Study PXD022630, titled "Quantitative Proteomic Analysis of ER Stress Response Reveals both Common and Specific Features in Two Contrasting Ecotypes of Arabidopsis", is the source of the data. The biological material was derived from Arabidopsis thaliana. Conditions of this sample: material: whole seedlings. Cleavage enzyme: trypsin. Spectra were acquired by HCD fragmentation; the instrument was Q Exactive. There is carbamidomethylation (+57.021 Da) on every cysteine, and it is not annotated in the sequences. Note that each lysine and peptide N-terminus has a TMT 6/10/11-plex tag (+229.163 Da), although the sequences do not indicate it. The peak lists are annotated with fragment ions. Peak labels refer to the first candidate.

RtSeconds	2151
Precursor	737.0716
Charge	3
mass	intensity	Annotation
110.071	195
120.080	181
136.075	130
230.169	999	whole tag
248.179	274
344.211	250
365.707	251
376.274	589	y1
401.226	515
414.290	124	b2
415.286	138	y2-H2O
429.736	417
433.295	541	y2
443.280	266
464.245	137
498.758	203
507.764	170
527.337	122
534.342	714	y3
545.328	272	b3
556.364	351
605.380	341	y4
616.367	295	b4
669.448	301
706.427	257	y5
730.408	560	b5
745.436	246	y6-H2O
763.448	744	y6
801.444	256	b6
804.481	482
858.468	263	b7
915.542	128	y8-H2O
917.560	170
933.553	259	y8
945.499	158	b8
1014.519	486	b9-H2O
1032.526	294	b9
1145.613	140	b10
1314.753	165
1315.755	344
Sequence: AIMANAGSSLMGIGTATGK (high)
PTMs: only the fixed ones
Chemical formula: C88[13C]8H167N23[15N]2O29S2
Monoisotopic mass: 2208.2012 Da
Precursor mass error: -3.7 ppm
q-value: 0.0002
Neutral mass: 2208.193 Da